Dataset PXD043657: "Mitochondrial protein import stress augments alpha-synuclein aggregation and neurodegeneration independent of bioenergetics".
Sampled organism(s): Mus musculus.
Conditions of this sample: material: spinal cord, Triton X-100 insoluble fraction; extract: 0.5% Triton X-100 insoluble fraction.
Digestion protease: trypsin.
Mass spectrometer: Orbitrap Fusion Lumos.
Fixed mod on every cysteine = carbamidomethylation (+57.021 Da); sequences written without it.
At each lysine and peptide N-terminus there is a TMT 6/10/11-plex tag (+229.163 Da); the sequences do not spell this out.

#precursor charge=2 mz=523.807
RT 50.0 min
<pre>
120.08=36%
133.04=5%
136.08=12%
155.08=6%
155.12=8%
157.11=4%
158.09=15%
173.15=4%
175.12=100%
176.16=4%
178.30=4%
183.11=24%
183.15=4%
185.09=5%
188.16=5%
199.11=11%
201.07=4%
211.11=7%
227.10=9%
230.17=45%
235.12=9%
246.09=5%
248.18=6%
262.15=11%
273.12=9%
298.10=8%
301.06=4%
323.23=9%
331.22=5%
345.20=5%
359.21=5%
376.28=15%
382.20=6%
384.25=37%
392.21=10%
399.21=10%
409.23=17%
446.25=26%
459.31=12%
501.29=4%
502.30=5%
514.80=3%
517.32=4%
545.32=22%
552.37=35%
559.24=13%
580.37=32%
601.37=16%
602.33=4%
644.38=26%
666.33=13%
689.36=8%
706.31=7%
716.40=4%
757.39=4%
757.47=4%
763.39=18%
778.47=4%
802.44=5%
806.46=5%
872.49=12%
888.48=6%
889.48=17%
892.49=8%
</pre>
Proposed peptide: TDVVIDR, secure
PTMs: only the fixed ones | Molecular formula: C42[13C]4H80N11[15N]O15 | Bonds covered: 6 of 6 | Organism: Mus musculus | Neutral mass: 1045.599 Da | Order taken from the database: none
Peak identities:
m/z 157.11: y1-H2O
m/z 158.09: y1-NH3
m/z 175.12: y1
m/z 230.17: whole tag
m/z 273.12: y2-NH3
m/z 331.22: b1
m/z 446.25: b2
m/z 502.30: y4
m/z 514.80: precursor-H2O 2+
m/z 517.32: a3
m/z 545.32: b3
m/z 601.37: y5
m/z 644.38: b4
m/z 716.40: y6
m/z 757.47: b5
m/z 872.49: b6